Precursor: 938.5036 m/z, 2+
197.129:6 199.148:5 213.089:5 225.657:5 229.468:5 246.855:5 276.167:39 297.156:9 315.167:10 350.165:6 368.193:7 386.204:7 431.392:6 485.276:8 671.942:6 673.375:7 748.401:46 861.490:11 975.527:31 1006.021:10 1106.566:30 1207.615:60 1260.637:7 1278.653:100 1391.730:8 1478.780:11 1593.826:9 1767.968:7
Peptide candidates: {"VAINSIATMNLPLFDTR": 0.99}
Calculated monoisotopic mass: 1874.9924 Da
Share of listed intensity explained: 81%
Cleavages seen: 9 of 16
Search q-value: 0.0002
Source protein: Phosphate system positive regulatory protein PHO81 (PHO81, P17442)
Residues: 831-847
Precursor neutral mass: 1874.993 Da
Ion assignments:
197.129 6 ?
199.148 5 ?
213.089 5 ?
225.657 5 ?
229.468 5 ?
246.855 5 ?
276.167 39 y2
297.156 9 INS-H2O internal
315.167 10 INS internal
350.165 6 ?
368.193 7 ?
386.204 7 AINS internal
431.392 6 ?
485.276 8 b5
671.942 6 ?
673.375 7 ?
748.401 46 y6
861.490 11 y7
975.527 31 y8
1006.021 10 ?
1106.566 30 y9
1207.615 60 y10
1260.637 7 y11-H2O
1278.653 100 y11
1391.730 8 y12
1478.780 11 y13
1593.826 9 ?
1767.968 7 ?

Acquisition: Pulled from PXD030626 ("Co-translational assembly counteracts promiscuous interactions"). Sample source (organism): Saccharomyces cerevisiae. Recorded for this sample: material: affinity pull-down eluate. The digesting enzyme was trypsin. Acquisition was done on Orbitrap Fusion Lumos. Note that fragments of known charge are reported as if singly charged.